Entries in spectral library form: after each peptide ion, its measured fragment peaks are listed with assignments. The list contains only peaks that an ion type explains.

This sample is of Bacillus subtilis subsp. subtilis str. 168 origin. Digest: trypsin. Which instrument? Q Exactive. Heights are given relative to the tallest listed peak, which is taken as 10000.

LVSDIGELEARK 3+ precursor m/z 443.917
185.165	10000 (a2)
802.441	7109 (y7)
129.102	5425 (y1-H2O)
147.113	2358 (y1)
616.378	2145 (y5)
213.160	1810 (b2)
503.294	1796 (y4)
374.250	1613 (y3)
130.086	1572 (y1-NH3)
203.066	1257 (SD internal)
559.294	1255 (y10^2)
175.071	1069 (SD-CO internal)
458.264	732 (y8^2)
102.056	693 (E immonium)
302.136	679 (VSD internal)
187.071	384 (GE internal)
Confidence: confident, 99%